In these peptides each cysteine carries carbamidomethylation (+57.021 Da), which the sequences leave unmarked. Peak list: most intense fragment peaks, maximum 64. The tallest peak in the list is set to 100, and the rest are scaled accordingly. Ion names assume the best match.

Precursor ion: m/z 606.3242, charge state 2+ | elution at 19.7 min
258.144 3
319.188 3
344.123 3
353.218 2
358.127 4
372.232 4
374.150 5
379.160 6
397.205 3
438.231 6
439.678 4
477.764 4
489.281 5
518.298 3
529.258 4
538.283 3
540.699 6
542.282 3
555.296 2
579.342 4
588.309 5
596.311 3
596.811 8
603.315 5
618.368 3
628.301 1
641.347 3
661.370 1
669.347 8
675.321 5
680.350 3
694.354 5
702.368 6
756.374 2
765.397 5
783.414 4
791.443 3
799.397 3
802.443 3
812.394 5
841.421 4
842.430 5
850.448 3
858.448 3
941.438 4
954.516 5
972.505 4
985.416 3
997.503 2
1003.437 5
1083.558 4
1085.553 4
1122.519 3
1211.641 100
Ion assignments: 438.231 y3, 694.354 y6, 841.421 y7, 954.516 y8, 477.764 y8 2+, 1083.558 y9, 542.282 y9 2+, 258.144 b2, 518.298 b4, 353.218 b3-H2O, 1211.641 p
Proposed sequence: KELFAANQYK (confidence 90%)
Modifications: none
Formula: C56H86N14O16
Calculated mass: 1210.6346 Da
Precursor error: -0.6 ppm
Cleavages seen: 5 of 9
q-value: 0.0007
Species: Chlamydomonas reinhardtii
Order not fixed by the main ion series: A5-N7, Q8-K10

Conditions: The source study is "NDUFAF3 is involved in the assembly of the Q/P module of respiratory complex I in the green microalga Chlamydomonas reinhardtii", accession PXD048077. The sample is from Chlamydomonas reinhardtii. Experimental condition: material: purified mitochondria; extract: immunoprecipitation eluate. The peptides come from proteins digested with trypsin. Instrument of acquisition: Q Exactive.